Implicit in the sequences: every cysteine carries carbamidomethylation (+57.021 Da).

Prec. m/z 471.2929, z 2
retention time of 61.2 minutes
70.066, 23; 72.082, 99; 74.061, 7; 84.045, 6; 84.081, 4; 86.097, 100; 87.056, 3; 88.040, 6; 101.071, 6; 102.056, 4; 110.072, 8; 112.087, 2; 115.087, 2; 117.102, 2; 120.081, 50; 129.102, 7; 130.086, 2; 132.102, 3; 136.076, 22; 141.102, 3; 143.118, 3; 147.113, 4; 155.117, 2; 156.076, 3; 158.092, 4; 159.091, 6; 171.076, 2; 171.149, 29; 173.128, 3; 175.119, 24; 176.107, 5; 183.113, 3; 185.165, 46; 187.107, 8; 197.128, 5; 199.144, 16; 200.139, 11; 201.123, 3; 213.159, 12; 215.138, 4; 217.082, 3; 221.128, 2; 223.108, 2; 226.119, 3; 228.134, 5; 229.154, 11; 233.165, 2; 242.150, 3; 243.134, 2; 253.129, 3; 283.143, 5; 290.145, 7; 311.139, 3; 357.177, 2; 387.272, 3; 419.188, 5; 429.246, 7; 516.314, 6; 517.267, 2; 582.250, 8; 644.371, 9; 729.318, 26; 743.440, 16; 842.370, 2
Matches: {"VVVQEIVR": "confident, 99%"}
Modifications: none
Formula: C42H76N12O12
Calculated monoisotopic mass: 940.5706 Da
Error: +0.7 ppm
Explained intensity: 59%
Protein's organism: Danio rerio
Precursor neutral mass: 940.571 Da
Order not shown by the fragments: I6-V7
Fragment ions:
175.12	y1 +R
387.27	y3 +IV
516.31	y4 +E
644.37	y5 +Q
743.44	y6 +V
199.14	b2 +VV
158.09	y1-NH3
171.15	a2
185.17	int(IV-CO)
200.14	int(VQ-CO)
213.16	int(IV)
215.14	int(EI-CO)
228.13	int(VQ)
243.13	int(EI)
357.18	int(VQE)
72.08	Imm-V
84.05	Imm-E-H2O
86.10	Imm-L/I
101.07	Imm-Q
102.06	Imm-E
112.09	Imm-R-NH3

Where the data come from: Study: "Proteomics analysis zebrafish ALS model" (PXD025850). Species sampled: Danio rerio. Sample conditions: material: whole larvae; time: 6 days post fertilization. Digest: trypsin. The data come from Q Exactive.